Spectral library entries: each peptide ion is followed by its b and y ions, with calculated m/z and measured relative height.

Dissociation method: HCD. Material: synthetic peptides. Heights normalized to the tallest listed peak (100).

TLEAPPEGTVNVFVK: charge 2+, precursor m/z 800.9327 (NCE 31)
147.113; 4 = y1+
215.139; 28 = b2+
246.181; 4 = y2+
344.182; 21 = b3+
393.250; 4 = y3+
415.219; 5 = b4+
492.318; 1 = y4+
512.271; 1 = b5+
545.301; 19 = y10++
593.827; 100 = y11++
606.361; 4 = y5+
629.346; 2 = y12++
705.429; 2 = y6+
806.477; 1 = y7+
863.499; 7 = y8+
992.541; 4 = y9+
1089.594; 24 = y10+
1186.647; 56 = y11+
1257.684; 7 = y12+
1386.726; 3 = y13+

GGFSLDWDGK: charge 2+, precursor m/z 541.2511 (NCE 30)
115.050; 4 = b2+
147.113; 3 = y1+
204.134; 24 = y2+
262.119; 16 = b3+
319.161; 18 = y3+
349.151; 11 = b4+
462.235; 2 = b5+
484.230; 7 = y8++
505.241; 26 = y4+
620.267; 58 = y5+
733.352; 55 = y6+
820.384; 100 = y7+
967.452; 5 = y8+

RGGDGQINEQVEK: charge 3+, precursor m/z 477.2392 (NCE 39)
147.113; 17 = y1+
214.130; 1 = b2+
271.151; 8 = b3+
276.155; 16 = y2+
375.224; 16 = y3+
386.178; 67 = b4+
443.200; 56 = b5+
503.282; 8 = y4+
571.258; 100 = b6+
632.325; 10 = y5+
642.302; 4 = b12++
684.342; 6 = b7+
746.368; 20 = y6+
859.452; 5 = y7+

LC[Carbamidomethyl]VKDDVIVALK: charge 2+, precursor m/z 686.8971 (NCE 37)
147.113; 84 = y1+
260.197; 55 = y2+
274.122; 100 = b2+
331.234; 50 = y3+
373.190; 13 = b3+
415.707; 3 = b7++
430.302; 33 = y4+
472.250; 9 = b8++
500.806; 4 = y9++
543.386; 8 = y5+
550.340; 3 = y10++
557.302; 14 = b10++
616.312; 12 = b5+
630.355; 14 = y11++
731.339; 20 = b6+
757.482; 12 = y7+
830.408; 73 = b7+
872.509; 32 = y8+
943.492; 52 = b8+
1000.604; 27 = y9+
1042.560; 5 = b9+
1099.672; 13 = y10+
1113.597; 4 = b10+

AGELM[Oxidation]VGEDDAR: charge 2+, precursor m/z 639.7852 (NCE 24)
129.066; 5 = b2+
175.119; 3 = y1+
246.156; 21 = y2+
258.108; 25 = b3+
361.183; 4 = y3+
371.193; 15 = b4+
454.693; 6 = y8++
476.210; 9 = y4+
511.235; 29 = y9++
518.228; 27 = b5+
575.756; 4 = y10++
604.267; 5 = y11++
605.253; 10 = y5+
617.296; 29 = b6+
662.274; 100 = y6+
674.318; 3 = b7+
761.342; 60 = y7+
803.360; 3 = b8+
908.378; 44 = y8+
918.387; 1 = b9+
1021.462; 9 = y9+
1033.414; 6 = b10+

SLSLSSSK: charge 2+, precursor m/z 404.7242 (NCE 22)
201.123; 27 = b2+
288.155; 3 = b3+
321.177; 2 = y3+
361.208; 2 = y7++
408.209; 8 = y4+
521.293; 8 = y5+
608.325; 100 = y6+
721.409; 1 = y7+

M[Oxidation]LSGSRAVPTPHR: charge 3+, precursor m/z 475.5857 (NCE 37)
175.119; 50 = y1+
205.119; 4 = y3++
261.127; 10 = b2+
304.169; 5 = y5++
312.178; 4 = y2+
324.660; 1 = b6++
360.179; 2 = b7++
409.231; 36 = y3+
467.272; 1 = y8++
510.278; 7 = y4+
539.299; 23 = y10++
582.815; 100 = y11++
607.331; 66 = y5+
639.357; 27 = y12++
706.399; 8 = y6+
719.350; 5 = b7+
777.437; 11 = y7+
818.419; 2 = b8+
1113.572; 4 = b11+

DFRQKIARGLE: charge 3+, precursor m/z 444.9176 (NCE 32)
148.060; 20 = y1+
261.145; 11 = y2+
263.103; 3 = b2+
329.698; 2 = y6++
338.182; 2 = b5++
394.724; 9 = b6++
419.204; 12 = b3+
474.267; 6 = y4+
508.293; 1 = b8++
535.825; 21 = y9++
536.804; 9 = b9++
545.304; 100 = y5+
547.262; 8 = b4+
593.346; 8 = b10++
609.359; 6 = y10++
658.388; 46 = y6+
675.357; 27 = b5+
786.483; 4 = y7+

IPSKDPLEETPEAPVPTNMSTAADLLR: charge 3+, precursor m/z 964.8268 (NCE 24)
175.119; 3 = y1+
211.144; 3 = b2+
401.287; 5 = y3+
516.314; 2 = y4+
541.298; 5 = b5+
555.787; 5 = b10++
587.351; 5 = y5+
604.314; 2 = b11++
645.330; 100 = y12++
658.388; 5 = y6+
668.835; 9 = b12++
704.354; 31 = b13++
743.390; 28 = y14++
751.435; 3 = b7+
752.880; 14 = b14++
759.436; 6 = y7+
778.909; 11 = y15++
802.414; 38 = b15++
846.468; 17 = y8+
880.477; 5 = b8+
891.956; 19 = y17++
901.465; 2 = b17++
942.480; 3 = y18++
958.486; 5 = b18++
977.508; 6 = y9+
1009.520; 6 = b9+
1024.006; 3 = b19++
1091.551; 9 = y10+
1110.568; 22 = b10+
1176.591; 3 = y22++
1192.599; 5 = y11+
1289.652; 77 = y12+
1336.663; 5 = b12+
1388.720; 3 = y13+
1407.700; 20 = b13+
1485.773; 20 = y14+
1603.821; 20 = b15+

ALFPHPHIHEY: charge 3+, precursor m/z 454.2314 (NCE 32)
182.081; 12 = y1+
185.128; 30 = b2+
311.124; 4 = y2+
349.666; 2 = y5++
398.193; 13 = y6++
448.183; 50 = y3+
466.722; 39 = y7++
515.249; 29 = y8++
561.267; 15 = y4+
588.783; 12 = y9++
698.326; 18 = y5+
795.378; 100 = y6+
932.437; 6 = y7+
1029.490; 7 = y8+

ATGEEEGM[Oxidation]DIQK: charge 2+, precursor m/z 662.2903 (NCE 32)
147.113; 38 = y1+
173.092; 65 = b2+
230.114; 8 = b3+
275.171; 39 = y2+
354.173; 2 = y6++
359.156; 20 = b4+
388.255; 24 = y3+
418.695; 1 = y7++
483.216; 4 = y8++
488.199; 8 = b5+
503.282; 27 = y4+
547.737; 1 = y9++
576.248; 3 = y10++
617.241; 4 = b6+
626.772; 9 = y11++
650.318; 12 = y5+
674.263; 3 = b7+
707.339; 100 = y6+
836.382; 65 = y7+
936.325; 4 = b9+
965.424; 60 = y8+
1094.467; 9 = y9+
1151.489; 51 = y10+

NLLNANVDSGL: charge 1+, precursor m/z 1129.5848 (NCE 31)
189.123; 8 = y2+
228.134; 100 = b2+
276.155; 8 = y3+
341.218; 85 = b3+
391.182; 14 = y4+
455.261; 29 = b4+
490.251; 7 = y5+
526.298; 76 = b5+
604.294; 10 = y6+
640.341; 27 = b6+
675.331; 9 = y7+
739.410; 46 = b7+
789.374; 5 = y8+
854.437; 5 = b8+

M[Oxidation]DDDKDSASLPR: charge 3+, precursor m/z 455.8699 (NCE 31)
136.589; 2 = y2++
175.119; 50 = y1+
193.132; 1 = y3++
236.648; 1 = y4++
263.070; 28 = b2+
272.172; 58 = y2+
368.626; 1 = b6++
378.097; 11 = b3+
385.256; 19 = y3+
412.142; 1 = b7++
437.243; 100 = y8++
472.288; 100 = y4+
491.177; 7 = b9++
493.124; 12 = b4+
494.757; 13 = y9++
543.325; 29 = y5+
552.270; 45 = y10++
609.784; 11 = y11++
630.357; 28 = y6+
736.245; 3 = b6+
745.384; 24 = y7+
823.277; 2 = b7+
873.479; 18 = y8+

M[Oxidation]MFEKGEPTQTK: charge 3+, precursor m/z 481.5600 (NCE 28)
147.113; 20 = y1+
248.160; 15 = y2+
279.083; 13 = b2+
287.663; 52 = y5++
376.219; 7 = y3+
426.152; 7 = b3+
435.180; 4 = b7++
444.743; 24 = y8++
477.267; 20 = y4+
509.264; 12 = y9++
555.194; 4 = b4+
574.320; 100 = y5+
582.798; 71 = y10++
648.319; 25 = y11++
703.362; 6 = y6+
760.384; 29 = y7+
869.353; 8 = b7+
888.479; 11 = y8+